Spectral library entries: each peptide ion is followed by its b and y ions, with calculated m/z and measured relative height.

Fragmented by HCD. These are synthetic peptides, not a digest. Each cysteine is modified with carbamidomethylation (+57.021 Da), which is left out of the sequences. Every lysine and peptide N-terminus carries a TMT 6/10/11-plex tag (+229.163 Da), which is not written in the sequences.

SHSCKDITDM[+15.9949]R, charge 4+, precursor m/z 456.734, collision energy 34
-----
175.119 (69) [y1]
227.634 (222) [b2++]
271.150 (97) [b3++]
317.202 (69) [b1]
322.154 (291) [y2]
351.166 (69) [b4++]
353.532 (125) [b5+++]
391.874 (999) [b6+++]
429.569 (125) [b7+++]
437.181 (42) [y3]
454.261 (236) [b2]
463.252 (42) [b8+++]
501.594 (361) [b9+++]
529.794 (28) [b5++]
538.229 (153) [y4]
541.293 (42) [b3]
550.606 (14) [b10+++]
562.303 (83) [y7++]
587.308 (222) [b6++]
642.318 (42) [y8++]
643.850 (28) [b7++]
651.313 (42) [y5]
685.834 (55) [y9++]
766.340 (28) [y6]
-----

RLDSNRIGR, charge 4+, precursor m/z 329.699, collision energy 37
-----
175.119 (999) [y1]
193.639 (210) [b1++]
232.140 (879) [y2]
251.166 (80) [y4++]
307.695 (649) [b3++]
345.224 (490) [y3]
351.211 (80) [b4++]
351.704 (619) [y6++]
408.232 (180) [b5++]
409.217 (200) [y7++]
465.759 (180) [y8++]
486.283 (50) [b6++]
-----

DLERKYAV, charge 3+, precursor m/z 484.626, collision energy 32
-----
118.086 (100) [y1]
189.123 (120) [y2]
345.197 (500) [b1]
372.216 (110) [b4++]
433.276 (300) [y5++]
458.281 (210) [b2]
497.798 (40) [y6++]
554.340 (999) [y7++]
587.324 (160) [b3]
709.445 (90) [y4]
-----

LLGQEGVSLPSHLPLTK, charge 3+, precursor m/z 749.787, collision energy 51
-----
343.254 (999) [b1]
376.276 (430) [y1]
456.338 (639) [b2]
477.323 (509) [y2]
513.360 (470) [b3]
590.407 (190) [y3]
641.418 (669) [b4]
687.460 (619) [y4]
770.461 (480) [b5]
800.544 (40) [y5]
827.482 (869) [b6]
829.477 (20) [b14++]
926.551 (260) [b7]
1013.583 (230) [b8]
1126.667 (30) [b9]
-----

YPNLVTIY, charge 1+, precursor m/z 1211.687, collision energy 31
-----
393.234 (999) [b1]
490.286 (60) [b2]
604.329 (390) [b3]
717.413 (939) [b4]
816.482 (949) [b5]
819.461 (90) [y7]
917.529 (839) [b6]
1030.613 (350) [b7]
-----

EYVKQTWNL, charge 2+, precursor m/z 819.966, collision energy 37
-----
246.145 (40) [y2]
359.213 (639) [b1]
489.805 (350) [b4++]
522.276 (529) [b2]
553.834 (699) [b5++]
604.358 (999) [b6++]
621.345 (450) [b3]
697.398 (490) [b7++]
754.419 (759) [b8++]
978.602 (110) [b4]
1018.588 (230) [y6]
1106.661 (100) [b5]
1117.657 (100) [y7]
1280.720 (120) [y8]
-----

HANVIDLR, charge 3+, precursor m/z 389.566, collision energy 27
-----
175.119 (70) [y1]
184.118 (100) [b1++]
219.637 (70) [b2++]
258.661 (30) [y4++]
276.658 (999) [b3++]
288.203 (759) [y2]
326.192 (200) [b4++]
367.229 (190) [b1]
403.230 (230) [y3]
438.266 (70) [b2]
440.248 (30) [b6++]
516.314 (140) [y4]
552.309 (120) [b3]
615.382 (50) [y5]
651.378 (50) [b4]
729.425 (20) [y6]
-----

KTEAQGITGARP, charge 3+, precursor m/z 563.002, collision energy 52
-----
116.071 (659) [y1]
272.172 (170) [y2]
294.218 (220) [b1++]
343.209 (100) [y3]
344.742 (210) [b2++]
400.230 (250) [y4]
409.263 (999) [b3++]
444.781 (410) [b4++]
501.278 (220) [y5]
508.811 (629) [b5++]
537.321 (789) [b6++]
587.428 (140) [b1]
593.863 (60) [b7++]
614.362 (80) [y6]
671.383 (170) [y7]
688.476 (40) [b2]
799.442 (70) [y8]
817.518 (110) [b3]
870.479 (120) [y9]
888.555 (80) [b4]
999.522 (30) [y10]
1016.614 (60) [b5]
1073.635 (70) [b6]
1100.569 (50) [y11]
-----

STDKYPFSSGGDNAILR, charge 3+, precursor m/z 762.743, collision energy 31
-----
175.119 (444) [y1]
317.202 (111) [b1]
445.771 (222) [b4++]
527.303 (999) [b5++]
533.277 (555) [b3]
575.829 (166) [b6++]
586.367 (611) [y5]
617.315 (111) [y12++]
649.363 (444) [b7++]
692.879 (222) [b8++]
736.395 (166) [b9++]
758.416 (55) [y7]
815.437 (111) [y8]
850.930 (721) [b12++]
877.475 (611) [y14++]
902.469 (166) [y9]
907.952 (166) [b13++]
943.470 (389) [b14++]
985.513 (111) [y16++]
989.501 (278) [y10]
1000.012 (222) [b15++]
1053.598 (55) [b5]
1056.554 (222) [b16++]
1136.569 (55) [y11]
1233.622 (389) [y12]
-----

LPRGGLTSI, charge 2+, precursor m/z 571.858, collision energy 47
-----
132.102 (250) [y1]
219.134 (310) [y2]
320.182 (30) [y3]
327.218 (20) [b4++]
343.254 (999) [b1]
355.729 (80) [b5++]
412.271 (30) [b6++]
462.795 (30) [b7++]
506.311 (40) [b8++]
547.309 (60) [y6]
703.410 (10) [y7]
710.451 (30) [b5]
800.462 (150) [y8]
823.535 (10) [b6]
-----

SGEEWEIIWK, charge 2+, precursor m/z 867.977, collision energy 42
-----
317.202 (190) [b1]
374.224 (120) [b2]
376.276 (629) [y1]
503.266 (430) [b3]
562.355 (639) [y2]
632.309 (679) [b4]
675.439 (290) [y3]
788.523 (110) [y4]
818.388 (340) [b5]
917.566 (50) [y5]
947.431 (999) [b6]
1060.515 (310) [b7]
1103.645 (30) [y6]
1173.599 (100) [b8]
1359.678 (10) [b9]
-----

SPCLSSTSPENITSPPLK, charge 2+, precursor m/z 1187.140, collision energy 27
-----
317.202 (150) [b1]
376.276 (200) [y1]
574.286 (20) [b3]
586.413 (70) [y3]
683.465 (999) [y4]
687.370 (90) [b4]
770.497 (200) [y5]
774.402 (80) [b5]
861.434 (40) [b6]
871.545 (150) [y6]
962.481 (90) [b7]
984.629 (50) [y7]
1029.043 (230) [y17++]
1049.513 (160) [b8]
1098.672 (50) [y8]
1275.609 (40) [b10]
1324.767 (120) [y10]
1389.652 (20) [b11]
1411.799 (40) [y11]
1502.736 (40) [b12]
1512.847 (20) [y12]
1603.783 (50) [b13]
1690.816 (130) [b14]
-----

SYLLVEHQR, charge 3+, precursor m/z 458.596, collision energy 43
-----
175.119 (470) [y1]
220.622 (60) [y3++]
303.178 (150) [y2]
317.202 (599) [b1]
440.236 (270) [y3]
480.266 (999) [b2]
569.279 (190) [y4]
593.350 (539) [b3]
668.347 (100) [y5]
706.434 (100) [b4]
781.432 (30) [y6]
-----

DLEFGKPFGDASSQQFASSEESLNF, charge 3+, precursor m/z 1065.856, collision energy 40
-----
166.086 (100) [y1]
280.129 (170) [y2]
345.197 (450) [b1]
458.281 (200) [b2]
574.839 (859) [b6++]
587.324 (430) [b3]
623.366 (40) [b7++]
696.900 (200) [b8++]
725.411 (150) [b9++]
734.392 (180) [b4]
782.924 (999) [b10++]
791.414 (110) [b5]
818.443 (280) [b11++]
861.959 (270) [b12++]
905.475 (300) [b13++]
969.504 (390) [b14++]
1033.533 (470) [b15++]
1107.068 (80) [b16++]
1142.586 (50) [b17++]
1148.672 (260) [b6]
-----